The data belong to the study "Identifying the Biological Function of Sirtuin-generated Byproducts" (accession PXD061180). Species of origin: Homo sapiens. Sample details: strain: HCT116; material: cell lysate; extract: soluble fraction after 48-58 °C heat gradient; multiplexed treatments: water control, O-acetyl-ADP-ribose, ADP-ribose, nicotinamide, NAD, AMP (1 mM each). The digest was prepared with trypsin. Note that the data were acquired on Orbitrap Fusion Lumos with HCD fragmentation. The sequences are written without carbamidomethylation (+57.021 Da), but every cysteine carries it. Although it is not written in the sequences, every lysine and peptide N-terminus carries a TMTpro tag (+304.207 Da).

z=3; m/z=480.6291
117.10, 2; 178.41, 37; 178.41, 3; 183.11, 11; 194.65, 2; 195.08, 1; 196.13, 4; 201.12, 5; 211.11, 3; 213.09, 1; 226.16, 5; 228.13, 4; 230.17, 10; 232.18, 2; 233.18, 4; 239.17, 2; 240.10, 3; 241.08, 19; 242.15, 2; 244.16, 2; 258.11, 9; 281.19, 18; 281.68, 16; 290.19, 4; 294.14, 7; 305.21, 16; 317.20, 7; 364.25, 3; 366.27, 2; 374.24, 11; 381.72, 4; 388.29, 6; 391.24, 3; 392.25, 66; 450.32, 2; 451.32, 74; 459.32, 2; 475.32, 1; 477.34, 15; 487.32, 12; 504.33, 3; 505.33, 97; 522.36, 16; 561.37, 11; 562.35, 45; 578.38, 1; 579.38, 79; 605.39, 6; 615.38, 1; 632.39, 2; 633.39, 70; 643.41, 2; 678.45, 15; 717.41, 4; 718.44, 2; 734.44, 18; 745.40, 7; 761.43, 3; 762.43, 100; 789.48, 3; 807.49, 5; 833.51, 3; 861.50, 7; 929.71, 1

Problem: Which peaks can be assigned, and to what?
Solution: y1 +K = 451.32, y1 2+ = 226.16, y2 +Q = 579.38, y2 2+ = 290.19, y3 +V = 678.45, y4 +E = 807.49, b1 +S = 392.25, b2 +I = 505.33, b3 +Q = 633.39, b4 +E = 762.43, b5 +V = 861.50, y2-H2O = 561.37, y2-NH3 = 562.35, y2-NH3 2+ = 281.68, y4-H2O = 789.48, b2-H2O = 487.32, b3-H2O = 615.38, b4-NH3 = 745.40, a1 = 364.25, a2 = 477.34, a3 = 605.39, a4 = 734.44, a5 = 833.51, internal VQ = 228.13, internal QE-H2O = 240.10, internal IQ = 242.15, internal QE = 258.11, tag ion = 305.21

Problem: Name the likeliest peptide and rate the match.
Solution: SIQEVQK 0.98